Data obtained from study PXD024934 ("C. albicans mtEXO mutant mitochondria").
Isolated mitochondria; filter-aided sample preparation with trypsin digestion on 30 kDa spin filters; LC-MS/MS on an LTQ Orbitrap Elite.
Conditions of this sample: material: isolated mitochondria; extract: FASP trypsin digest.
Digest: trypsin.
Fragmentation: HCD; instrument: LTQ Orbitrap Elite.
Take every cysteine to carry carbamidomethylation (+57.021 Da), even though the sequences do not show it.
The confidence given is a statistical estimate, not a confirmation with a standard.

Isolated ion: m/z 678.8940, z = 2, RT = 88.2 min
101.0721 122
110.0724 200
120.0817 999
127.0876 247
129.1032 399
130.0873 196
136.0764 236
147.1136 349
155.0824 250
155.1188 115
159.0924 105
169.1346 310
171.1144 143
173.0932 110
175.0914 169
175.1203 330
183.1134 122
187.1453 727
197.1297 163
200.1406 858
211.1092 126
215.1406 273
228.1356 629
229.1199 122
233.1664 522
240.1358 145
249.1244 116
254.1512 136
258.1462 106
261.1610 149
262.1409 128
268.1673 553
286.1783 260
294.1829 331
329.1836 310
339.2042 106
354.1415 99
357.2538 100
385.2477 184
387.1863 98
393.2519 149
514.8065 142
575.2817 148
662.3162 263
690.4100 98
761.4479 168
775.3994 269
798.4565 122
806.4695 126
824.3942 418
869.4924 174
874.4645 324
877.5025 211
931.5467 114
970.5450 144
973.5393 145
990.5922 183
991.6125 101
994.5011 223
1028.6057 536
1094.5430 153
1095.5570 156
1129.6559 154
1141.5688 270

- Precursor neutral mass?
  1355.773 Da, obtained as 2 × (m/z − 1.00728).

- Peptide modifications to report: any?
  No, nothing to report.

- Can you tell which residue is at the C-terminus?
  K (lysine).

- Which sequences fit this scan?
  NITPGIATTIIDK (very high, 99%)

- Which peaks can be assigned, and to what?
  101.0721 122 ?
110.0724 200 ?
120.0817 999 ?
127.0876 247 ?
129.1032 399 y1-18
130.0873 196 y1-17
136.0764 236 ?
147.1136 349 y1
155.0824 250 ?
155.1188 115 ?
159.0924 105 ?
169.1346 310 ?
171.1144 143 ?
173.0932 110 ?
175.0914 169 ?
175.1203 330 ?
183.1134 122 ?
187.1453 727 ?
197.1297 163 ?
200.1406 858 a2
211.1092 126 b2-17
215.1406 273 ?
228.1356 629 b2
229.1199 122 ?
233.1664 522 ?
240.1358 145 ?
249.1244 116 ?
254.1512 136 ?
258.1462 106 ?
261.1610 149 ?
262.1409 128 y2
268.1673 553 internal-PGI
286.1783 260 internal-IAT
294.1829 331 ?
329.1836 310 b3
339.2042 106 internal-PGIA
354.1415 99 ?
357.2538 100 ?
385.2477 184 ?
387.1863 98 ?
393.2519 149 ?
514.8065 142 y10(2+)
575.2817 148 ?
662.3162 263 ?
690.4100 98 y6
761.4479 168 y7
775.3994 269 ?
798.4565 122 ?
806.4695 126 ?
824.3942 418 ?
869.4924 174 ?
874.4645 324 ?
877.5025 211 ?
931.5467 114 y9
970.5450 144 ?
973.5393 145 ?
990.5922 183 ?
991.6125 101 ?
994.5011 223 ?
1028.6057 536 y10
1094.5430 153 ?
1095.5570 156 ?
1129.6559 154 y11
1141.5688 270 ?

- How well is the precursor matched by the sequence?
  Theory gives m/z 678.8903; the error is then +5.5 ppm.

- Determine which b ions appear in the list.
  b2 and b3.